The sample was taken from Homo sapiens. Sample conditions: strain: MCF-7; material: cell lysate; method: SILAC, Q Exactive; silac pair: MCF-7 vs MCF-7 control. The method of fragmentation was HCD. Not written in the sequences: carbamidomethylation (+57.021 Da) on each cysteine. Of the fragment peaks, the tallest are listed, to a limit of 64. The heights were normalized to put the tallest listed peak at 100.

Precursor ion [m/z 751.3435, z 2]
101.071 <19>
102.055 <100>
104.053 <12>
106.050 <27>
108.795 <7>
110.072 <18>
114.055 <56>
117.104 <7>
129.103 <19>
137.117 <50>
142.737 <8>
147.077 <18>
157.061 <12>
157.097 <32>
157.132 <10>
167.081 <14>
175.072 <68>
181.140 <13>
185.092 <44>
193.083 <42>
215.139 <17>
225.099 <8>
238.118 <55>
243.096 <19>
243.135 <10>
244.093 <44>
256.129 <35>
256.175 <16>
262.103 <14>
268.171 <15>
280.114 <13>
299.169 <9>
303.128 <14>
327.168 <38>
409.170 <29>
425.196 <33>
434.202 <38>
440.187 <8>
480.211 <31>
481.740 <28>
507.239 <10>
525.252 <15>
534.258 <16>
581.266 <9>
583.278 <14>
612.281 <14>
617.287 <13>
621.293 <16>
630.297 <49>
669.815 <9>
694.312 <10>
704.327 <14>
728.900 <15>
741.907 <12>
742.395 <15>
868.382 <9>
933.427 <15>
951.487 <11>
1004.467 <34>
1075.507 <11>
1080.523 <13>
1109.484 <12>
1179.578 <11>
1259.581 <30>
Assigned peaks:
101.071: immonium Q
102.055: immonium E
106.050: y1
110.072: immonium H
114.055: b1
175.072: y2-H2O
193.083: y2
238.118: PSA-H2O internal
243.096: b2
256.129: PSA internal
262.103: y3-H2O
280.114: y3
327.168: PSAA internal
409.170: b4-H2O
440.187: QSHS internal
480.211: b5-H2O
617.287: y6
621.293: y13-H2O++
630.297: y13++
704.327: y7
868.382: b9-NH3
933.427: y9
1004.467: y10
1075.507: y11
1109.484: b11
1259.581: y13
Best hit: [Acetyl]-AEPSAATQSHSISSS, secure
Mods: acetylation on the N-terminus
Matched intensity: 54%
Bonds covered: 11 of 14
Source protein: Reticulon-3 (RTN3, O95197)
Residues: 2-16
Precursor neutral mass: 1500.672 Da
Order not shown by the fragments: P3-S4, T7-Q8, H10-S11